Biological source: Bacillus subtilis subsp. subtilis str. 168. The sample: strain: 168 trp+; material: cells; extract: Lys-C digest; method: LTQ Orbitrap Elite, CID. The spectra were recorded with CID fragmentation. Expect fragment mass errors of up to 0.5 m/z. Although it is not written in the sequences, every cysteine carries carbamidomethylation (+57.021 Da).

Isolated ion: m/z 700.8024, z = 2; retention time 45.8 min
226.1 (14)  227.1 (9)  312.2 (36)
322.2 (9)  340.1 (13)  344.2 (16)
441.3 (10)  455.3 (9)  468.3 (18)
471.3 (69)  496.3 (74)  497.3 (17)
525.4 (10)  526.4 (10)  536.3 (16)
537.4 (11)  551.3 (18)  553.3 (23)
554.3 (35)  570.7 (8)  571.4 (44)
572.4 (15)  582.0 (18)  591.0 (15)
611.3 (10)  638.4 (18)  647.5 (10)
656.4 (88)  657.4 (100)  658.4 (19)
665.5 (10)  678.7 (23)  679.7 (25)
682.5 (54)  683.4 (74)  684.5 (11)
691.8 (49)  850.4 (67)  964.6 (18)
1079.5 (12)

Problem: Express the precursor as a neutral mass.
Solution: Applying (m/z − 1.00728) × 2 yields 1399.590 Da.

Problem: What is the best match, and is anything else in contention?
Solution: GYTDNPDSEFQK, 99%

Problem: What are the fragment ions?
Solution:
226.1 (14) [?]  227.1 (9) [?]  312.2 (36) [?]
322.2 (9) [b3]  340.1 (13) [?]  344.2 (16) [?]
441.3 (10) [?]  455.3 (9) [?]  468.3 (18) [?]
471.3 (69) [?]  496.3 (74) [?]  497.3 (17) [?]
525.4 (10) [?]  526.4 (10) [?]  536.3 (16) [?]
537.4 (11) [?]  551.3 (18) [b5 or y4]  553.3 (23) [?]
554.3 (35) [?]  570.7 (8) [?]  571.4 (44) [?]
572.4 (15) [?]  582.0 (18) [y10-H2O(2+)]  591.0 (15) [y10(2+)]
611.3 (10) [?]  638.4 (18) [y5]  647.5 (10) [?]
656.4 (88) [?]  657.4 (100) [?]  658.4 (19) [?]
665.5 (10) [?]  678.7 (23) [?]  679.7 (25) [?]
682.5 (54) [?]  683.4 (74) [?]  684.5 (11) [?]
691.8 (49) [p-H2O(2+)]  850.4 (67) [y7]  964.6 (18) [y8]
1079.5 (12) [y9]

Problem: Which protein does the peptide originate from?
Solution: Poly(glycerol-phosphate) alpha-glucosyltransferase (tagE, P13484), residues 410 to 421.